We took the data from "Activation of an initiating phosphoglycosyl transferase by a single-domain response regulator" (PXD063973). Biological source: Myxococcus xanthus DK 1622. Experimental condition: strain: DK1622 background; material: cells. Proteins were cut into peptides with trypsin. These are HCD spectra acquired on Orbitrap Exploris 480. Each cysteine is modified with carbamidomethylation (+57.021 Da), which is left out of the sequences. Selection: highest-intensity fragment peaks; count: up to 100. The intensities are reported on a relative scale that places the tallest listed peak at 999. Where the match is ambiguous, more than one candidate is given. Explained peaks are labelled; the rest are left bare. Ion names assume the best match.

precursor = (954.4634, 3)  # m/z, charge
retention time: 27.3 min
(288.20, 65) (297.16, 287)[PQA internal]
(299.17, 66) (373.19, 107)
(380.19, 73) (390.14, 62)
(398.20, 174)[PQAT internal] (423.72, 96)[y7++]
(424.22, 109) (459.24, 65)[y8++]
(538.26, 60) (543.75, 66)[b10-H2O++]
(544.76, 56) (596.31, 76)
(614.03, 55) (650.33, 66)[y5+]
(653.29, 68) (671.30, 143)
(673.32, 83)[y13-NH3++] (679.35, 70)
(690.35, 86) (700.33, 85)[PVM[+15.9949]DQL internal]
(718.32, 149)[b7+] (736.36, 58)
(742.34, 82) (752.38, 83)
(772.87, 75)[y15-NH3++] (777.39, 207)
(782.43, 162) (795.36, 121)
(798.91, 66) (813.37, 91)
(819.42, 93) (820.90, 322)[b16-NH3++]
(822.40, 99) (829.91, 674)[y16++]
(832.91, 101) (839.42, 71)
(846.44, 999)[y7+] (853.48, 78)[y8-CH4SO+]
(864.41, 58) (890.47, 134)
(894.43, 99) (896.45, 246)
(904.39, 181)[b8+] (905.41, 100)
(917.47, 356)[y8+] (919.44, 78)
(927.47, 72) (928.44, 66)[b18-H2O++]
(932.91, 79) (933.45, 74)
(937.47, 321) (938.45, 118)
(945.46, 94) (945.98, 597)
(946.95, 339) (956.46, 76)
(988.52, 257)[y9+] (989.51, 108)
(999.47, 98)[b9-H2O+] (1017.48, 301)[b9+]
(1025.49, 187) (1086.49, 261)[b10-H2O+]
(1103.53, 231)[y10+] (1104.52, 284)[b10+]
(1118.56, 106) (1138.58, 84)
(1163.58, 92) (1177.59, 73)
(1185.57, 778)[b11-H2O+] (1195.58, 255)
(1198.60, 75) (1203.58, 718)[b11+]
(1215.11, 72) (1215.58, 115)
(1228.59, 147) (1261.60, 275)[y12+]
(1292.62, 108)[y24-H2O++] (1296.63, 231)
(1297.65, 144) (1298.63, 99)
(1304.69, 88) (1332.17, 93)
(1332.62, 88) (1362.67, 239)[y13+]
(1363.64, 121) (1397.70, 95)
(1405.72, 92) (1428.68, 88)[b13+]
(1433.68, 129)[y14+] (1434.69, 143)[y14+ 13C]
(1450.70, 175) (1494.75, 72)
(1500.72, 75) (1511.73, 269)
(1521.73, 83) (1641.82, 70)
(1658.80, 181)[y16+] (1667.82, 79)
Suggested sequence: TASTHGYWLSVPQATGTDAAPVM[+15.9949]DQLK
Confidence in the match: secure
Modified residues: oxidation on M23 | Precursor error: -0.6 ppm | Explained intensity: 50% | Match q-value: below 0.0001 | Source protein: Iron ABC transporter (MXAN_6081, Q1CZF7) | Residues: 140-166 | Organism: Myxococcus xanthus | Measured neutral mass: 2860.368 Da | Residues whose order the peaks leave open: T1-Y7, P12-Q13, G16-T17, P21-V22, M23-K27